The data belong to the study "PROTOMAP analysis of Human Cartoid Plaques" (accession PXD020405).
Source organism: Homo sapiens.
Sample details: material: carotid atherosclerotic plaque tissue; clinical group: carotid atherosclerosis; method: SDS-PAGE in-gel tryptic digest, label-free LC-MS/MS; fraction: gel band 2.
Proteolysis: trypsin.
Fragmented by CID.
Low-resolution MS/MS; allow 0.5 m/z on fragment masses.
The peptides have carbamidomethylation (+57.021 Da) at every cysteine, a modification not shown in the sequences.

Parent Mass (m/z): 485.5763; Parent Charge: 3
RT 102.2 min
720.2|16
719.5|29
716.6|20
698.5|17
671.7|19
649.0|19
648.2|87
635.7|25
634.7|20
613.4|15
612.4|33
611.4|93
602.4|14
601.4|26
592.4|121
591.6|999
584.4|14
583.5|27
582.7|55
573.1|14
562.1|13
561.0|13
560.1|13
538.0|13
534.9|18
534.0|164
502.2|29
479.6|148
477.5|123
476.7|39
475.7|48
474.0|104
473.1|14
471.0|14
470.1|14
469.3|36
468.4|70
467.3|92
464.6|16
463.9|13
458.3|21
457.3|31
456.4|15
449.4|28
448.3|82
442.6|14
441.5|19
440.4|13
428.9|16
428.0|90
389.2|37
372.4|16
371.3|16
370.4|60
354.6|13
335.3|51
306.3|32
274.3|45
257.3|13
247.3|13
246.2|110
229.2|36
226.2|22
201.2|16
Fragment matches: 591.6 y(9)²⁺ | 534.0 y(8)²⁺ | 479.6 parent-H2O³⁺ | 477.5 y(7)²⁺ | 246.2 a(2) | 611.4 y(4) | 428.0 y(6)²⁺ | 648.2 y(10)²⁺ | 448.3 y(3) | 370.4 y(5)²⁺ | 335.3 y(2) | 274.3 b(2) | 389.2 b(3) | 612.4 y(4) isotope | 306.3 y(4)²⁺ | 502.2 b(4) | 449.4 y(3) isotope | 601.4 b(5)
Rank 1: CLDLVDKYLCR
Confidence: very high
Cleavages seen: 9 of 10; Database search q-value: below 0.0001; Organism: Homo sapiens; Order not shown by the fragments: C10-R11